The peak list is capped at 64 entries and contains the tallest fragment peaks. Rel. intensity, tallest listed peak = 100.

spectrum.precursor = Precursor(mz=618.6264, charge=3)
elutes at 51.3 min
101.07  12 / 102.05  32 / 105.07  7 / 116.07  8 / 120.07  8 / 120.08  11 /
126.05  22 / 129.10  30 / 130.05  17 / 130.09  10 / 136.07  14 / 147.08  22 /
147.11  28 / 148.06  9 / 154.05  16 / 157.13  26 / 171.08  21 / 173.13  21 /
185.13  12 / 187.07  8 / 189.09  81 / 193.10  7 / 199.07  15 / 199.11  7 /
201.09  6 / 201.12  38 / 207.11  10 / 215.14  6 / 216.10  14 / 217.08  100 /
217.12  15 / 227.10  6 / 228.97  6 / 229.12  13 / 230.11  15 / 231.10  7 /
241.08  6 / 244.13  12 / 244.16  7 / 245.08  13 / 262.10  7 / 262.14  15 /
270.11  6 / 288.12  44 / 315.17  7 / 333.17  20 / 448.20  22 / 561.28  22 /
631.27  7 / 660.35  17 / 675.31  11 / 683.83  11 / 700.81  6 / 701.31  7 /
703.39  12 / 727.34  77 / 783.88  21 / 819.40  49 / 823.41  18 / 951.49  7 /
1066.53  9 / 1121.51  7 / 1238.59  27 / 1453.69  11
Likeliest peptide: SEAISQGDDKYVIDADK - almost certain
Mods: none; Chemical formula: C78H124N20O32; Calculated mass: 1852.8691 Da; Error: -6.3 ppm; Matched intensity: 74%; Cleavages seen: 13 of 16; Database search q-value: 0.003; Protein match: Ferredoxin (GXM18_22610, A0ABX6JHA4); Organism: Blautia producta; Precursor neutral mass: 1852.857 Da; Order not shown by the fragments: S1-E2, G7-D8, D9-K10
Marked peaks:
101.07  12 [immonium Q] / 102.05  32 [immonium E] / 105.07  7 [none] / 116.07  8 [none] / 120.07  8 [none] / 120.08  11 [none] /
126.05  22 [none] / 129.10  30 [y1-H2O] / 130.05  17 [none] / 130.09  10 [y1-NH3] / 136.07  14 [immonium Y] / 147.08  22 [none] /
147.11  28 [y1] / 148.06  9 [none] / 154.05  16 [none] / 157.13  26 [internal AI-CO] / 171.08  21 [none] / 173.13  21 [internal IS-CO] /
185.13  12 [internal AI] / 187.07  8 [internal DA] / 189.09  81 [a2] / 193.10  7 [none] / 199.07  15 [b2-H2O] / 199.11  7 [none] /
201.09  6 [internal EA] / 201.12  38 [internal IS] / 207.11  10 [none] / 215.14  6 [none] / 216.10  14 [internal SQ] / 217.08  100 [b2] /
217.12  15 [none] / 227.10  6 [none] / 228.97  6 [none] / 229.12  13 [internal ID] / 230.11  15 [none] / 231.10  7 [none] /
241.08  6 [none] / 244.13  12 [y2-H2O] / 244.16  7 [none] / 245.08  13 [none] / 262.10  7 [none] / 262.14  15 [y2] /
270.11  6 [b3-H2O] / 288.12  44 [b3] / 315.17  7 [none] / 333.17  20 [y3] / 448.20  22 [y4] / 561.28  22 [y5] /
631.27  7 [none] / 660.35  17 [y6] / 675.31  11 [y12-NH3^2] / 683.83  11 [y12^2] / 700.81  6 [none] / 701.31  7 [none] /
703.39  12 [none] / 727.34  77 [y13^2] / 783.88  21 [y14^2] / 819.40  49 [y15^2] / 823.41  18 [y7] / 951.49  7 [none] /
1066.53  9 [y9] / 1121.51  7 [none] / 1238.59  27 [y11] / 1453.69  11 [y13]

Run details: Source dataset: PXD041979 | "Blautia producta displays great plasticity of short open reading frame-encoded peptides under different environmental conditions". The sample was obtained from Blautia producta ATCC 27340 = DSM 2950. Conditions of this sample: strain: DSM 2950; genome: CP039126; material: cells; time: exponential phase; medium: YCFA; extract: low-molecular-weight fraction, basic depletion (ACN/TEAB). Peptides were generated by digestion with trypsin. Ion dissociation was performed by HCD.